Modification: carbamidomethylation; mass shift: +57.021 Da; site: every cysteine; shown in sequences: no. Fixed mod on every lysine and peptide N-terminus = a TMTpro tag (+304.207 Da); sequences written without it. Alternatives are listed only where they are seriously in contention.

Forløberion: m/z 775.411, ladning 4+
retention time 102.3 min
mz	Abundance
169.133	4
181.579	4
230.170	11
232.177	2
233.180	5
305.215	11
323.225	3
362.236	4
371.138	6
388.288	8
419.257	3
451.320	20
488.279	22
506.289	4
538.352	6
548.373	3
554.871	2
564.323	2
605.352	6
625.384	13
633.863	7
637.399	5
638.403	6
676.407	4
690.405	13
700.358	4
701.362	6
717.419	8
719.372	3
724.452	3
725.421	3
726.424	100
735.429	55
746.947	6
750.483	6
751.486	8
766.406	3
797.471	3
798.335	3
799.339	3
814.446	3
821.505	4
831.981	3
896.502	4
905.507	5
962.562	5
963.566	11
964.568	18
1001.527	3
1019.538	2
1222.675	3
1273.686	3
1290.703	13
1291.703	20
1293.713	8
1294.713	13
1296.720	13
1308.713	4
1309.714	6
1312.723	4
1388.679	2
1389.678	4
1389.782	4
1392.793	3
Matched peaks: y1+ 451.320 | b7++ 690.405 | y3+ 625.384 | whole tag 305.215 | b6++ 633.863 | b5++ 605.352 | y2+ 538.352 | b8++ 746.947 | b11++ 905.507 | y5+ 821.505 | b11-H2O++ 896.502 | b9++ 797.471 | b10-H2O++ 831.981 | y4+ 724.452
Interpretation: EKEVDGLLTSEPM(+15.99)GS(+79.97)PVSSK
Assignment confidence: toss-up
Close rivals: EKEVDGLLTS(+79.97)EPM(+15.99)GSPVSSK (toss-up)
Neutral mass: 3097.615 Da

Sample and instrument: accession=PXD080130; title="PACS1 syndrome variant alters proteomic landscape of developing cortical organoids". Organism(s): Homo sapiens. Conditions of this sample: material: cortical organoids. Protein cleavage by trypsin. Setup: Orbitrap Fusion Lumos, HCD.